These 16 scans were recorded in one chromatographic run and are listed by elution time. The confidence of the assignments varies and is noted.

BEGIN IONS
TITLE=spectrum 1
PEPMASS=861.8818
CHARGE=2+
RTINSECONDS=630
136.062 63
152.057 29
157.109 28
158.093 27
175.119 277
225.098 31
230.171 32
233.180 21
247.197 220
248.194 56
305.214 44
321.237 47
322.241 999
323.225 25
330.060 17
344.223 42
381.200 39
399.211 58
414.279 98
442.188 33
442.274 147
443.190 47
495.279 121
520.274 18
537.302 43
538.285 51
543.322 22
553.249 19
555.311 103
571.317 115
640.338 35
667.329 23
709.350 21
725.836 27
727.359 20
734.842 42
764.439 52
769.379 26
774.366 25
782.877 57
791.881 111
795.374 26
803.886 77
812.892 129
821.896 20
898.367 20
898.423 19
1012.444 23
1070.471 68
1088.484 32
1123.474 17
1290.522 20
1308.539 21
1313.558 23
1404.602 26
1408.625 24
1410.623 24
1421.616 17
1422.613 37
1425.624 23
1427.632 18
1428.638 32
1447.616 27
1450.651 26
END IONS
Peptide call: [+304.2071]-HES[+79.9663]EEGDSHRR [confident, 98%]
Monoisotopic mass: 1721.7443 Da
Protein: Pre-mRNA 3'-end-processing factor FIP1 (Fip1l1, Q9D824)
Protein's organism: Mus musculus
Ion assignments: y1-H2O+ at 157.109, y1-NH3+ at 158.093, y1+ at 175.119, cleaved tag at 305.214, internal SHR at 381.200, a1+ at 414.279, b1+ at 442.274, y4-H2O+ at 537.302, y4-NH3+ at 538.285, a2+ at 543.322, y4+ at 555.311, b2+ at 571.317, b3-H3PO4+ at 640.338, y6-H2O+ at 709.350, b10-H3PO4++ at 725.836, y6+ at 727.359, b4-H3PO4+ at 769.379, precursor-H3PO4++ at 812.892, b5-H3PO4+ at 898.423, b7-H3PO4+ at 1070.471

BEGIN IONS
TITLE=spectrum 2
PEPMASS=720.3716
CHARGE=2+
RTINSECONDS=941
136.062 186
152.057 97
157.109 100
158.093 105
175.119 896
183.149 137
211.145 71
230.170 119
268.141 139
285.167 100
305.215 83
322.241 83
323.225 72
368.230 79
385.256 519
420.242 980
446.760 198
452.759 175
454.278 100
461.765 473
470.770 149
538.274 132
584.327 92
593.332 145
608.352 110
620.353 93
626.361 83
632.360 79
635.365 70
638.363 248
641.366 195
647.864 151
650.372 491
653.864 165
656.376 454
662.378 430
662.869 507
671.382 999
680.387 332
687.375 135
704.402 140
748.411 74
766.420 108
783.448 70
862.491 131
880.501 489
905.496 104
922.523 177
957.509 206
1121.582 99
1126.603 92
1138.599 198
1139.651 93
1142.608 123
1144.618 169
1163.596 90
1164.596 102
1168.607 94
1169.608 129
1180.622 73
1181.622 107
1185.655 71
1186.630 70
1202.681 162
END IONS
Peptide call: [+304.2071]-DQRPSS[+79.9663]PIR [probable, 95%]
Monoisotopic mass: 1438.7254 Da
Protein: Zinc finger CCCH domain-containing protein 13 (Zc3h13, E9Q784)
Protein's organism: Mus musculus
Ion assignments: y1-H2O+ at 157.109, y1-NH3+ at 158.093, y1+ at 175.119, internal PI-CO at 183.149, internal PI at 211.145, internal QR at 285.167, cleaved tag at 305.215, y3-NH3+ at 368.230, y3+ at 385.256, b1+ at 420.242, y4-H3PO4+ at 454.278, y8-H3PO4++ at 461.765, b8-H3PO4++ at 584.327, y6-H3PO4+ at 638.363, precursor-H3PO4++ at 671.382, b3-NH3+ at 687.375, b3+ at 704.402, b4-H2O+ at 783.448, y8-H3PO4+ at 922.523, b6-H3PO4+ at 957.509

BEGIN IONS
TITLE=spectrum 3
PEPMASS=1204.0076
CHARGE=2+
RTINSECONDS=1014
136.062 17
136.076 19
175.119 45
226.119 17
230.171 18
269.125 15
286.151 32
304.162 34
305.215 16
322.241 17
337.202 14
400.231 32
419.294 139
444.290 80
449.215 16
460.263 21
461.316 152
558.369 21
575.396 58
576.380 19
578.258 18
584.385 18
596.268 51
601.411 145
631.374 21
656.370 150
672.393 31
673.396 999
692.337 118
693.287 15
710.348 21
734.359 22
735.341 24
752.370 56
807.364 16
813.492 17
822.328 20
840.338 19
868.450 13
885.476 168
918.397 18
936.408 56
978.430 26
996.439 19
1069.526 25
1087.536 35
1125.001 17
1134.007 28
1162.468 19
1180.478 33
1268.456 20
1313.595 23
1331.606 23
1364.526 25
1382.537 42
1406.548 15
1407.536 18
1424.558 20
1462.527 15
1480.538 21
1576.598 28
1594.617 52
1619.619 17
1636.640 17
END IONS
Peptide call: [+304.2071]-RPDPDS[+79.9663]DEDEDYERER [confident, 99%]
Monoisotopic mass: 2405.9933 Da
Protein: Splicing factor 45 (Rbm17, Q8JZX4)
Protein's organism: Mus musculus
Ion assignments: imm(Y) at 136.076, y1+ at 175.119, y2-H2O+ at 286.151, y2+ at 304.162, cleaved tag at 305.215, internal YER at 449.215, y3+ at 460.263, b1+ at 461.316, b2+ at 558.369, internal YERE at 578.258, b3-NH3+ at 656.370, b3+ at 673.396, y5-H2O+ at 734.359, y5-NH3+ at 735.341, y5+ at 752.370, b5-NH3+ at 868.450, b5+ at 885.476, y7-H2O+ at 978.430, y7+ at 996.439, b7-H3PO4+ at 1069.526, b9-H3PO4+ at 1313.595, y11-H3PO4+ at 1424.558, y13-H3PO4+ at 1636.640

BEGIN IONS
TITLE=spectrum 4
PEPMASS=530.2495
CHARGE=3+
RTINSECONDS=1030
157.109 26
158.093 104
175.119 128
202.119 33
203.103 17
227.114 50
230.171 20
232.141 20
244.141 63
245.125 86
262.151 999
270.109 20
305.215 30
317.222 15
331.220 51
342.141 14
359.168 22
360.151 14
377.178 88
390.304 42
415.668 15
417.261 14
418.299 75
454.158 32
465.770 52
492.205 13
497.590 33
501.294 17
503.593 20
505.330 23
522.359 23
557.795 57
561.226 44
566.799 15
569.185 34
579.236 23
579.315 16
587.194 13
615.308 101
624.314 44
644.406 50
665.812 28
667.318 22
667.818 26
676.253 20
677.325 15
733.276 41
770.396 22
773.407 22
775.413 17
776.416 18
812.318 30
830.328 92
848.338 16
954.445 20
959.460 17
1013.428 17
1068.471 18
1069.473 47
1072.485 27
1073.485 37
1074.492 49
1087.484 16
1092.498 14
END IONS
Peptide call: [+304.2071]-ISRPGDS[+79.9663]DDSR [confident, 99%]
Monoisotopic mass: 1587.7215 Da
Protein: Heterogeneous nuclear ribonucleoprotein L (Hnrnpl, Q8R081)
Protein's organism: Mus musculus
Ion assignments: y1-H2O+ at 157.109, y1-NH3+ at 158.093, y1+ at 175.119, y2-H2O+ at 244.141, y2-NH3+ at 245.125, y2+ at 262.151, internal PGD at 270.109, cleaved tag at 305.215, b3++ at 331.220, y3-H2O+ at 359.168, y3-NH3+ at 360.151, y3+ at 377.178, a1+ at 390.304, y8-H3PO4++ at 415.668, b1+ at 418.299, b6++ at 465.770, y4+ at 492.205, precursor-H3PO4+++ at 497.590, b2+ at 505.330, b8-H3PO4++ at 557.795, y5-H3PO4+ at 561.226, b9-H3PO4++ at 615.308, b3-NH3+ at 644.406, y6-H3PO4+ at 676.253, y7-H3PO4+ at 733.276, y8-H3PO4+ at 830.328

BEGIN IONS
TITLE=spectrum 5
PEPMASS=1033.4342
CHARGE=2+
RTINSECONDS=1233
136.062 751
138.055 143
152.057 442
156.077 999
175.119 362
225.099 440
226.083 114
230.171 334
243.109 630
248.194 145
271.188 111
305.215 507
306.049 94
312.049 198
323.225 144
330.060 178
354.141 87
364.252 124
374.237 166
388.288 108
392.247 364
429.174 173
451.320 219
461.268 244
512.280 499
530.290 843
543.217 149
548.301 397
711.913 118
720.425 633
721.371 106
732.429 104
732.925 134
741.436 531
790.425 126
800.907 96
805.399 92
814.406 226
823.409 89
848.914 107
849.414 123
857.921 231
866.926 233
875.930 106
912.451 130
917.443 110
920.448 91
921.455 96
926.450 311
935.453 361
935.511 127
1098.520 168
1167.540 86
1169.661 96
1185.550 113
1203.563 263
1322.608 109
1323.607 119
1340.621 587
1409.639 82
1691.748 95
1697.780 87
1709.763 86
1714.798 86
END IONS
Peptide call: [+304.2071]-SSS[+79.9663]PRGEASS[+79.9663]LNGESH [unlikely, 35%]; or [+304.2071]-SSS[+79.9663]PRGEAS[+79.9663]SLNGESH [unlikely, 25%]; or [+304.2071]-SS[+79.9663]SPRGEASS[+79.9663]LNGESH [unlikely, 10%]; or [+304.2071]-SS[+79.9663]S[+79.9663]PRGEASSLNGESH [unlikely, 10%]
Positional isomers that this scan does not fully resolve.
Ion assignments (first sequence): y1+ at 156.077, y2-H2O+ at 225.099, y2+ at 243.109, cleaved tag at 305.215, y3-H2O+ at 354.141, a1+ at 364.252, b1+ at 392.247, y4+ at 429.174, b2-H2O+ at 461.268, y5+ at 543.217, b3-H3PO4+ at 548.301, y13-H3PO4+ at 1322.608, y13-H3PO4+ iso1 at 1323.607

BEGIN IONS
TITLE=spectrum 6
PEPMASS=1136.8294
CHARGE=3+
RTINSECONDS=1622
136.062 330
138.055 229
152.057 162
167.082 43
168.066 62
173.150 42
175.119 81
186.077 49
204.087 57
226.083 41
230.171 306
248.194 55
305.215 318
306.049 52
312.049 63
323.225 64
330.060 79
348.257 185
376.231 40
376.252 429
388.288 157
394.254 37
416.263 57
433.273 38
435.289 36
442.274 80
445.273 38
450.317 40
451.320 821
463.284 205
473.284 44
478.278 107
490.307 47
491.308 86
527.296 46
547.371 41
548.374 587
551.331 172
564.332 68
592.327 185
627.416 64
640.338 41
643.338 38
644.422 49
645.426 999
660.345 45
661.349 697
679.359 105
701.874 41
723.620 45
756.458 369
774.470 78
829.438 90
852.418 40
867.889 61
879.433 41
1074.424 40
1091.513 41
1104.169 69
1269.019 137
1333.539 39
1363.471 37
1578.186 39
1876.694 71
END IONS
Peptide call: [+304.2071]-ASES[+79.9663]PAGGGSSEC[+57.0215]RDGEEEENDEPPK[+304.2071] [likely, 70%]; or [+304.2071]-ASESPAGGGS[+79.9663]SEC[+57.0215]RDGEEEENDEPPK[+304.2071] [unlikely, 10%]; or [+304.2071]-ASESPAGGGSS[+79.9663]EC[+57.0215]RDGEEEENDEPPK[+304.2071] [unlikely, 10%]
Positional isomers that this scan does not fully resolve.
Protein: Nuclear pore complex protein Nup50 (Nup50, Q9JIH2)
Protein's organism: Mus musculus
Ion assignments (first sequence): cleaved tag at 305.215, a1+ at 348.257, b1+ at 376.252, a2+ at 435.289, b2-H2O+ at 445.273, y1+ at 451.320, b2+ at 463.284, y2+ at 548.374, a3+ at 564.332, b3+ at 592.327, y3-H2O+ at 627.416, y3+ at 645.426, b4-H3PO4+ at 661.349, y4-H2O+ at 756.458, y4+ at 774.470, b6-H3PO4+ at 829.438, b15-H3PO4++ at 867.889, b18++ at 1074.424, precursor-H3PO4+++ at 1104.169, b22-H3PO4++ at 1269.019, b23-H3PO4++ at 1333.539

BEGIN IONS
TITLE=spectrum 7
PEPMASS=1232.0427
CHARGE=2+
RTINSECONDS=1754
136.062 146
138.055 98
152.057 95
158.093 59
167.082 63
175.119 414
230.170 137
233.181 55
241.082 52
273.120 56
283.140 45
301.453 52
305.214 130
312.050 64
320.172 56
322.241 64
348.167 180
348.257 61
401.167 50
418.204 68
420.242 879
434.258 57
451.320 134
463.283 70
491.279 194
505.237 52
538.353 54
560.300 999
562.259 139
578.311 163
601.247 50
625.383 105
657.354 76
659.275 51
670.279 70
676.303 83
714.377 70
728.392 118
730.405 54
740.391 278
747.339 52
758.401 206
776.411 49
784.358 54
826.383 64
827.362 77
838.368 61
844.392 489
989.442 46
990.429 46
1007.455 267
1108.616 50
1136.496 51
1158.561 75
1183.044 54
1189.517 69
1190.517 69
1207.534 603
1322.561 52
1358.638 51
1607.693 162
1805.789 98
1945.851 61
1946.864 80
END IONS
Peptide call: [+304.2071]-DAS[+79.9663]PTPSTDAEYPANGSGADR [likely, 75%]; or [+304.2071]-DASPT[+79.9663]PSTDAEYPANGSGADR [unlikely, 20%]
Positional isomers that this scan does not fully resolve.
Protein: Cytoplasmic protein NCK2 (Nck2, O55033)
Protein's organism: Mus musculus
Ion assignments (first sequence): y1-NH3+ at 158.093, y1+ at 175.119, y2-NH3+ at 273.120, internal PAN at 283.140, cleaved tag at 305.214, internal PSTD at 401.167, y4+ at 418.204, b1+ at 420.242, a2+ at 463.283, b2+ at 491.279, y5+ at 505.237, b3-H3PO4+ at 560.300, y6+ at 562.259, internal PSTDAE at 601.247, b4-H3PO4+ at 657.354, y7-NH3+ at 659.275, y7+ at 676.303, y8+ at 747.339, b5-H3PO4+ at 758.401, y9-H2O+ at 826.383, y9-NH3+ at 827.362, b5-H2O+ at 838.368, y9+ at 844.392, y10-H2O+ at 989.442, y10-NH3+ at 990.429, y10+ at 1007.455, y11+ at 1136.496, b9-H3PO4+ at 1158.561, precursor-H3PO4++ at 1183.044, y12-H2O+ at 1189.517, y12-NH3+ at 1190.517, y12+ at 1207.534, y13+ at 1322.561, b11-H3PO4+ at 1358.638, y16+ at 1607.693, y18+ at 1805.789, y20-H3PO4+ at 1945.851, y20-H3PO4+ iso1 at 1946.864

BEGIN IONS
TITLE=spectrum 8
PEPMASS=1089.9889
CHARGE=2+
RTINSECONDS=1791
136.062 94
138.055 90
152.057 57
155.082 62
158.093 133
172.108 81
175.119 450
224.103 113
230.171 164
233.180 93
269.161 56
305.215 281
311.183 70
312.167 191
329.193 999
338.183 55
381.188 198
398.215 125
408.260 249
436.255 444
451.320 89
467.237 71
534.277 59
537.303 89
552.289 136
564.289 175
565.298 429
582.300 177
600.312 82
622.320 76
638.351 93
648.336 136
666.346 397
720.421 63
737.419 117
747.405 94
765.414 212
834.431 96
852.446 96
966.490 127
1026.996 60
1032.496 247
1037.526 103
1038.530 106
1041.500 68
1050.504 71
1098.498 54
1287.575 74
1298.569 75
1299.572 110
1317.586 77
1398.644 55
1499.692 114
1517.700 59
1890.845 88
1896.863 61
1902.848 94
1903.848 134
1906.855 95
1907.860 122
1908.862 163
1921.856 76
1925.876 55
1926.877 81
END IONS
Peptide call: [+304.2071]-METVSNASSSSNPSS[+79.9663]PGR [probable, 95%]
Monoisotopic mass: 2177.9585 Da
Protein: Sister chromatid cohesion protein PDS5 homolog B (Pds5b, Q4VA53)
Protein's organism: Mus musculus
Ion assignments: internal PG at 155.082, y1-NH3+ at 158.093, y1+ at 175.119, cleaved tag at 305.215, y3-H2O+ at 311.183, y3-NH3+ at 312.167, y3+ at 329.193, y4-H3PO4+ at 398.215, a1+ at 408.260, b1+ at 436.255, a2+ at 537.303, b2+ at 565.298, y6-H3PO4+ at 582.300, a3+ at 638.351, b3-H2O+ at 648.336, b3+ at 666.346, a4+ at 737.419, b4-H2O+ at 747.405, b4+ at 765.414, b5-H2O+ at 834.431, b5+ at 852.446, b6+ at 966.490, b7+ at 1037.526, b7+ iso1 at 1038.530, b12+ at 1499.692

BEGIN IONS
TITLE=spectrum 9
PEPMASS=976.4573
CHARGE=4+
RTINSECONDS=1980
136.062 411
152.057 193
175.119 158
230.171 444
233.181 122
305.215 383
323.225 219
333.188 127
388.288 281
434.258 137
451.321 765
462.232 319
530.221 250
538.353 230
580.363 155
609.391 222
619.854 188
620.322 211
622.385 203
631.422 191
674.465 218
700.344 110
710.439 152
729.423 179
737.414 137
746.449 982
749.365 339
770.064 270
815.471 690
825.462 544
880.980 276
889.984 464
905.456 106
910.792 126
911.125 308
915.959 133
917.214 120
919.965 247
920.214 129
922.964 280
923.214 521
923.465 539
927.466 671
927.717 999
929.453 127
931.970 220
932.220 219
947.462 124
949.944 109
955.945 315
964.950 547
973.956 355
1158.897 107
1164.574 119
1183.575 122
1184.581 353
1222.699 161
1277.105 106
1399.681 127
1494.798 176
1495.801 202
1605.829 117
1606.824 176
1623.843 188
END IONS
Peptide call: [+304.2071]-GLRDS[+79.9663]PS[+79.9663]SSEDREEDEPSSRPVTSQTASK[+304.2071] [unlikely, 15%]; or [+304.2071]-GLRDS[+79.9663]PSS[+79.9663]SEDREEDEPSSRPVTSQTASK[+304.2071] [unlikely, 15%]; or [+304.2071]-GLRDS[+79.9663]PSSS[+79.9663]EDREEDEPSSRPVTSQTASK[+304.2071] [unlikely, 15%]; or [+304.2071]-GLRDS[+79.9663]PSSSEDREEDEPS[+79.9663]SRPVTSQTASK[+304.2071] [unlikely, 10%]
Positional isomers that this scan does not fully resolve.
Ion assignments (first sequence): cleaved tag at 305.215, y1+ at 451.321, internal EDRE at 530.221, y2+ at 538.353, y3+ at 609.391, b3+ at 631.422, y4+ at 710.439, b4-NH3+ at 729.423, b4+ at 746.449, y18+++ at 770.064, b5-H3PO4+ at 815.471, y13++ at 825.462, y14-H2O++ at 880.980, y14++ at 889.984, y9+ at 1222.699

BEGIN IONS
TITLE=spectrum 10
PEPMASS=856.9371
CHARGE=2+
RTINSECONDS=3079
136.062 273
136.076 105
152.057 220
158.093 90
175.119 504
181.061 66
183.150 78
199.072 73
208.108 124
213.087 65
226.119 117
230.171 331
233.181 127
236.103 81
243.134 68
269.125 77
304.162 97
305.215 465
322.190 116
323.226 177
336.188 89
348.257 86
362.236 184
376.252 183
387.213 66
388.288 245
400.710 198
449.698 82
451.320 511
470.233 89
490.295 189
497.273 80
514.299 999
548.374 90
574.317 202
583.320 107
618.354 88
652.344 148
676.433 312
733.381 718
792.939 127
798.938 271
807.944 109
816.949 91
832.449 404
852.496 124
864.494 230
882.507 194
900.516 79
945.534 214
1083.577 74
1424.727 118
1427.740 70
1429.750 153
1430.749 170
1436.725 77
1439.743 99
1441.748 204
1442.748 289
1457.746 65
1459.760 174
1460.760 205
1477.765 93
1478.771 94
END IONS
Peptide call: [+304.2071]-GQQDVLSS[+79.9663]PLER [probable, 85%]
Monoisotopic mass: 1711.8467 Da
Protein: Condensin complex subunit 2 (Ncaph, Q8C156)
Protein's organism: Mus musculus
Ion assignments: y1-NH3+ at 158.093, y1+ at 175.119, y2+ at 304.162, cleaved tag at 305.215, b1+ at 362.236, b2+ at 490.295, y4-NH3+ at 497.273, y4+ at 514.299, y5-H3PO4+ at 583.320, b3+ at 618.354, b4+ at 733.381, precursor-H3PO4++ at 807.944, b5+ at 832.449, y8-H3PO4+ at 882.507, b6+ at 945.534

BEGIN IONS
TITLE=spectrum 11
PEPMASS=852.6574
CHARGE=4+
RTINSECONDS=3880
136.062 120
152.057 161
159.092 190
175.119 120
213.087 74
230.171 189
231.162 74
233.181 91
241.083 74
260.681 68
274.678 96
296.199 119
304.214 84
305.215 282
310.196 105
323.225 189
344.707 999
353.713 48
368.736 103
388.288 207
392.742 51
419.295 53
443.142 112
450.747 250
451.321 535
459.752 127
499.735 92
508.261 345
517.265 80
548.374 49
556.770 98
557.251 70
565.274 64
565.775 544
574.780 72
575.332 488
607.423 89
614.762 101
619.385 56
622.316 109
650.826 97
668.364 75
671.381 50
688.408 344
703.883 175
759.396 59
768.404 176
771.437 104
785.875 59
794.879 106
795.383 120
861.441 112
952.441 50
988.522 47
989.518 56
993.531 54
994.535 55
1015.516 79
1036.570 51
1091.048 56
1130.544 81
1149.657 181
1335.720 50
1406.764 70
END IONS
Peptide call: [+304.2071]-RSAS[+79.9663]PDDDLGSSNWEAADLGNEERK[+304.2071] [confident, 99%]
Monoisotopic mass: 3406.5924 Da
Protein: Small acidic protein (Smap, Q9R0P4)
Protein's organism: Mus musculus
Ion assignments: imm(W) at 159.092, internal PD at 213.087, b1++ at 231.162, b2++ at 274.678, y2++ at 304.214, cleaved tag at 305.215, b3++ at 310.196, b4-H3PO4++ at 344.707, y3++ at 368.736, internal PDDD at 443.142, b6-H3PO4++ at 450.747, y1+ at 451.321, b6++ at 499.735, b7-H3PO4++ at 508.261, b7++ at 557.251, b8-H3PO4++ at 565.775, y7++ at 575.332, y2+ at 607.423, b8++ at 614.762, b3+ at 619.385, b9-H3PO4++ at 622.316, b10-H3PO4++ at 650.826, y9++ at 668.364, b4-H3PO4+ at 688.408, y10++ at 703.883, y11-H2O++ at 759.396, y11++ at 768.404, b13-H3PO4++ at 794.879, b13-H3PO4++ iso1 at 795.383, y12++ at 861.441, b15-H3PO4++ at 952.441, b7-H3PO4+ at 1015.516, y6+ at 1036.570, b8-H3PO4+ at 1130.544, y7+ at 1149.657, y9+ at 1335.720, y10+ at 1406.764

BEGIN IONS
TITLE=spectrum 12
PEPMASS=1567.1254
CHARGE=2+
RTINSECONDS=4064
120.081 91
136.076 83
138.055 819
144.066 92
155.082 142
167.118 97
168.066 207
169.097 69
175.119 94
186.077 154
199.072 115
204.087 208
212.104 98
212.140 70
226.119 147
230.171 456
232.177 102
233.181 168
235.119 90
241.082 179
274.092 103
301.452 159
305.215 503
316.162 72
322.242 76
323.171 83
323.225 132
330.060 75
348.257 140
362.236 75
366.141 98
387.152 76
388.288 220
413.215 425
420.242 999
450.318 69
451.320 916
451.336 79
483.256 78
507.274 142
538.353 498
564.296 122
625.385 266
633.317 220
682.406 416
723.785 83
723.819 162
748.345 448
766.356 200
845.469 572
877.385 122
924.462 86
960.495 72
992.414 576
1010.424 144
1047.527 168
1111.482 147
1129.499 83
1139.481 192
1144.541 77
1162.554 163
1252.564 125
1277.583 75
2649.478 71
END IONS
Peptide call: [+304.2071]-DSGS[+79.9663]DEDFLM[+15.9949]EDDDDSDYGSSK[+304.2071] [confident, 99%]
Monoisotopic mass: 3132.2412 Da
Protein: Nuclear ubiquitous casein and cyclin-dependent kinase substrate 1 (Nucks1, Q80XU3)
Protein's organism: Mus musculus
Ion assignments: imm(F) at 120.081, imm(Y) at 136.076, cleaved tag at 305.215, b1+ at 420.242, y1+ at 451.320, b2+ at 507.274, y2+ at 538.353, b3+ at 564.296, y3+ at 625.385, b4-H3PO4+ at 633.317, y4+ at 682.406, b5-H3PO4+ at 748.345, y5+ at 845.469, b6-H3PO4+ at 877.385, y6+ at 960.495, b7-H3PO4+ at 992.414, y7+ at 1047.527, b8-H3PO4+ at 1139.481, y8-H2O+ at 1144.541, y8+ at 1162.554, b9-H3PO4+ at 1252.564, y9+ at 1277.583

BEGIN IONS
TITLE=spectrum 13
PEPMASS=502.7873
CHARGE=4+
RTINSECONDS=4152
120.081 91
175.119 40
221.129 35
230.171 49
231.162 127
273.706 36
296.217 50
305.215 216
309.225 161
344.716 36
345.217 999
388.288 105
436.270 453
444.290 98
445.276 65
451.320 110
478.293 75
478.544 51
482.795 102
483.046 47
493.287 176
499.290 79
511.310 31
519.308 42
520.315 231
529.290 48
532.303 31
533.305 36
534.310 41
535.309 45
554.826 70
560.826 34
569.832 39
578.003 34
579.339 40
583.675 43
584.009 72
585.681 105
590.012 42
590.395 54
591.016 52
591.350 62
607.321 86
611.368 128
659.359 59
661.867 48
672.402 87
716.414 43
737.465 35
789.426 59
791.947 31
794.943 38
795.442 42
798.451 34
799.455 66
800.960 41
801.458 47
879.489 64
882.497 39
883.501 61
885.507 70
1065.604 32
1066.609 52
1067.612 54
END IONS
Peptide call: [+304.2071]-RIDIS[+79.9663]PSTFRK[+304.2071] [confident, 98%]
Monoisotopic mass: 2007.1164 Da
Protein: Thyroid hormone receptor-associated protein 3 (Thrap3, Q569Z6)
Protein's organism: Mus musculus
Ion assignments: imm(F) at 120.081, b1++ at 231.162, cleaved tag at 305.215, b3++ at 345.217, b5-H3PO4++ at 436.270, y1+ at 451.320, precursor-H3PO4++++ at 478.293, precursor-H3PO4++++ iso1 at 478.544, y6-H2O++ at 511.310, y6++ at 520.315, y7-H3PO4++ at 554.826, y2-NH3+ at 590.395, y8-H3PO4++ at 611.368, b3-NH3+ at 672.402, y3-NH3+ at 737.465

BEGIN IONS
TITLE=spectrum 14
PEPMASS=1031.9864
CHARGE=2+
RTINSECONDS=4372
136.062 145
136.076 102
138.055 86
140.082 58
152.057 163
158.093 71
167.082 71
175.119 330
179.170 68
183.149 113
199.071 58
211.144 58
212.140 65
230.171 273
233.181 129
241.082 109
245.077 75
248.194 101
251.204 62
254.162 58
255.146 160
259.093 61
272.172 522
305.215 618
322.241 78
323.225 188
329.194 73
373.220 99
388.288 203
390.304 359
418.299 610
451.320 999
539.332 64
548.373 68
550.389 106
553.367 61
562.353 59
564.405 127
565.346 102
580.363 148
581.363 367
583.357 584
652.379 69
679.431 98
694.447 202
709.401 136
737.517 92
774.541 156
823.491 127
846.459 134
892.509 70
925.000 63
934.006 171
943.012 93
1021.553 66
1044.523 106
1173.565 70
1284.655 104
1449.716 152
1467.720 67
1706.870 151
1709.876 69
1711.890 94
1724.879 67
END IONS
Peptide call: [+304.2071]-IYLES[+79.9663]EHGS[+79.9663]PLTPR [confident, 99%]
Monoisotopic mass: 2061.9498 Da
Protein: BCL11 transcription factor A (Bcl11a, Q9QYE3)
Protein's organism: Mus musculus
Ion assignments: imm(Y) at 136.076, y1-NH3+ at 158.093, y1+ at 175.119, internal PL-CO at 183.149, internal PL at 211.144, y2-H2O+ at 254.162, y2-NH3+ at 255.146, y2+ at 272.172, cleaved tag at 305.215, y3+ at 373.220, a1+ at 390.304, b1+ at 418.299, a2+ at 553.367, y5-H2O+ at 565.346, b2+ at 581.363, y5+ at 583.357, y6-H3PO4+ at 652.379, b3+ at 694.447, y7-H3PO4+ at 709.401, b4+ at 823.491, y8-H3PO4+ at 846.459, b5-H3PO4+ at 892.509, b6-H3PO4+ at 1021.553

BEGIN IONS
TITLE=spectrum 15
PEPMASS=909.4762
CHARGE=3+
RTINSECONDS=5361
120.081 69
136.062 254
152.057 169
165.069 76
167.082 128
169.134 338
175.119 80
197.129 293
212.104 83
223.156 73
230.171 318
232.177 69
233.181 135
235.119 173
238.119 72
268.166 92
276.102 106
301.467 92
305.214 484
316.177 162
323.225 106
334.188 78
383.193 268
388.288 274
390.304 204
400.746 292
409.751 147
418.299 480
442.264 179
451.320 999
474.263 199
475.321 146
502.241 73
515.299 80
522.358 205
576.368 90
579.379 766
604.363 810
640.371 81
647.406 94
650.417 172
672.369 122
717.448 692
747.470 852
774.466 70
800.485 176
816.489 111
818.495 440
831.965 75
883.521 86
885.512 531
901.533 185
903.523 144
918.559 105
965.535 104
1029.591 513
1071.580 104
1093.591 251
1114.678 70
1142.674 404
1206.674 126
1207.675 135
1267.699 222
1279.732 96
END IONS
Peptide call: [+304.2071]-LGELTMQLHPVSDSS[+79.9663]PAGAK[+304.2071] [probable, 90%]; or [+304.2071]-LGELTMQLHPVSDS[+79.9663]SPAGAK[+304.2071] [unlikely, 5%]
Positional isomers that this scan does not fully resolve.
Monoisotopic mass: 2725.4007 Da
Protein: BPTF-associated chromatin complex component 1 (Bacc1, Q9DCT6)
Protein's organism: Mus musculus
Ion assignments (first sequence): internal PV-CO at 169.134, internal PV at 197.129, internal HP at 235.119, cleaved tag at 305.214, internal HPV at 334.188, a1+ at 390.304, b1+ at 418.299, y1+ at 451.320, b2+ at 475.321, y2+ at 522.358, a3+ at 576.368, y3+ at 579.379, b3+ at 604.363, y4+ at 650.417, b4+ at 717.448, y5+ at 747.470, b5-H2O+ at 800.485, y6-H3PO4+ at 816.489, b5+ at 818.495, y7-H3PO4+ at 903.523

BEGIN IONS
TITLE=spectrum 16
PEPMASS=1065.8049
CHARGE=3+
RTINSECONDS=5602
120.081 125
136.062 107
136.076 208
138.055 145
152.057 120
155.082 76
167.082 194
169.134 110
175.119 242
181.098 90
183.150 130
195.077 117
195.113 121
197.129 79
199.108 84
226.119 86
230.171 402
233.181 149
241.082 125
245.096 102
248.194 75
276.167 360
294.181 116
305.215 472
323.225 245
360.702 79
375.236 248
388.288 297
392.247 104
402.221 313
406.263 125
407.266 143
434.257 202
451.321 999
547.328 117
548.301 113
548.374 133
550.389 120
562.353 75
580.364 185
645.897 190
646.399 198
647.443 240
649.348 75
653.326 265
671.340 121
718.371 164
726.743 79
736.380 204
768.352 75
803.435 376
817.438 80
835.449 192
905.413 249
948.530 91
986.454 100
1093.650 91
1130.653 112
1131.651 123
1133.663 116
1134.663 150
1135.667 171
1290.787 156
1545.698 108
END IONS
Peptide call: [+304.2071]-SGRDT[+79.9663]PAS[+79.9663]VDSIPLEWDHDYDLSR [possible, 55%]; or [+304.2071]-SGRDT[+79.9663]PASVDS[+79.9663]IPLEWDHDYDLSR [unlikely, 35%]
Positional isomers that this scan does not fully resolve.
Protein: Nesprin-1 (Syne1, Q6ZWR6)
Protein's organism: Mus musculus
Ion assignments (first sequence): imm(Y) at 136.076, y1+ at 175.119, b3-H2O++ at 294.181, cleaved tag at 305.215, b4++ at 360.702, y3+ at 375.236, b1+ at 392.247, b5-H3PO4++ at 402.221, y5+ at 653.326, y6+ at 768.352, b5-H3PO4+ at 803.435, y7+ at 905.413, y12+ at 1545.698

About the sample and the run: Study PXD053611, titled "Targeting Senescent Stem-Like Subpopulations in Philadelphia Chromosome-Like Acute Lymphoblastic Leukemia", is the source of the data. Taxon: Mus musculus. Sample conditions: run type: fraction series; material: leukemia cells from xenograft; health: CRLF2-rearranged Ph-like B-cell acute lymphoblastic leukemia; treatment: ruxolitinib in vivo; extract: TiO2 phosphopeptide enrichment; mixed channels: ruxolitinib 0, 3, 7, 28, 56 days in two xenograft models; fraction: 4. Proteolytic enzyme: trypsin. The fragmentation method was HCD, and the measurements were made on Q Exactive HF.